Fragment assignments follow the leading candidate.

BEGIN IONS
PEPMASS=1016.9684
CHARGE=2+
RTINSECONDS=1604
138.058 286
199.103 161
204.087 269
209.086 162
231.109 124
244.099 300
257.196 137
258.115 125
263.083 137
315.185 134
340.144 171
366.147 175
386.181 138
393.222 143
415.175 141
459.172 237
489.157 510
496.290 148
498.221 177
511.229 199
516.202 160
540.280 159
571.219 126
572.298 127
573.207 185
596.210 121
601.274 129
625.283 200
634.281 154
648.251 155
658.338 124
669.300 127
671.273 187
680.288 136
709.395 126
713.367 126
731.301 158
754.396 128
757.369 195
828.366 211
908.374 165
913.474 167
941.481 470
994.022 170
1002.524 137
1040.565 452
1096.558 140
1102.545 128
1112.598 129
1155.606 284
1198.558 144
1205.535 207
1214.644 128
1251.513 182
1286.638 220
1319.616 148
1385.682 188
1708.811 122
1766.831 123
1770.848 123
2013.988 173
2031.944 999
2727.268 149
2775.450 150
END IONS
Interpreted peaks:
  263.083 y2
  516.202 y5-H2O
  648.251 y6
  669.300 b6-NH3
  757.369 b7
  828.366 b8
  913.474 a9
  941.481 b9
  1040.565 b10
  1155.606 b11
  1205.535 y11
  1286.638 b12
  1385.682 b13
  1770.848 b17
Likeliest peptide: GKDQQEAALVDMVNDGVED
How sure: 0.90
Mods: none
Chemical formula: C82H133N23O35S
Calculated mass: 2031.9055 Da
Mass error: +8.2 ppm
Explained intensity: 25%
Bond coverage: 8 of 18
Source protein: Glutathione S-transferase P (GSTP1, P09211)
Location: 81-99
Observed mass: 2031.922 Da
Stretches of unproven order: G1-A7, N14-V17, E18-D19

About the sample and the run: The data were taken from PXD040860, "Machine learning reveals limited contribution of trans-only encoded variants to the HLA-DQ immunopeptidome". The sample was sourced from Homo sapiens. Sample details: run type: fraction series; strain: IHW09063; material: HLA-homozygous B lymphoblastoid cells; medium: RPMI with 15% fetal bovine serum and sodium pyruvate; extract: HLA-DQ-bound peptides (SPVL3 antibody affinity eluate); fraction: RP-HPLC fraction 22. The experiment did not involve protease digestion of the sample. Instrument | TripleTOF 5600.